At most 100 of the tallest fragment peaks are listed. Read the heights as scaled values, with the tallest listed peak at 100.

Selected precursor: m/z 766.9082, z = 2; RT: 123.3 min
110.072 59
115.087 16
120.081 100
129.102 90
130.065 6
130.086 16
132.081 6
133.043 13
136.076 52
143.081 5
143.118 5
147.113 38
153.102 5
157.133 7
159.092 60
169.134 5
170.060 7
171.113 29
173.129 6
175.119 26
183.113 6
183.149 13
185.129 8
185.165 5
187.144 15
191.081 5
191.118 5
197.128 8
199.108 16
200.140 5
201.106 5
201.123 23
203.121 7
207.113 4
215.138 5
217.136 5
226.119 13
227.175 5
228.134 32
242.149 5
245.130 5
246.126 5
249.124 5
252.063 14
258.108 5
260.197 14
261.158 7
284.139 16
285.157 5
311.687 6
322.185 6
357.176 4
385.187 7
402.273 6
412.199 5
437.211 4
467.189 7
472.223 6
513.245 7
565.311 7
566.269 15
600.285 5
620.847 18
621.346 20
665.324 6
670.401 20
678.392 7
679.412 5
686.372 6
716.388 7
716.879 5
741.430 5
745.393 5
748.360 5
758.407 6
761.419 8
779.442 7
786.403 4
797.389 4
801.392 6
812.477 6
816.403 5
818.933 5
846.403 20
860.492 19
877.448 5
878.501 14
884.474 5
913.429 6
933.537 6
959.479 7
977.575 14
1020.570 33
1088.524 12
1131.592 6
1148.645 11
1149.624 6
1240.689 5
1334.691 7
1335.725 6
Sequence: TPWQSAELFAAALK (99%)
PTMs: none | Chemical formula: C72H109N17O20 | Mass error: -1.1 ppm | Bond coverage: 9 of 13 | Residues the ladder does not order: A6-L8, F9-A10
Fragment ions: 120.081 imm(F), 129.102 y1-H2O+, 130.086 y1-NH3+, 147.113 y1+, 159.092 imm(W), 171.113 a2+, 199.108 b2+, 260.197 y2+, 385.187 b3+, 402.273 y4+, 412.199 int. PWQ, 513.245 b4+, 600.285 b5+, 716.388 y13++, 758.407 parent-NH3++, 913.429 b8+, 933.537 y9+, 1020.570 y10+, 1131.592 y11-NH3+, 1148.645 y11+, 1334.691 y12+

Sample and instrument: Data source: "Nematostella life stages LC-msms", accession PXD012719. The sample under study is from Nematostella vectensis. Peptides were produced with trypsin as the protease. Fragmentation by HCD; spectra measured on Q Exactive.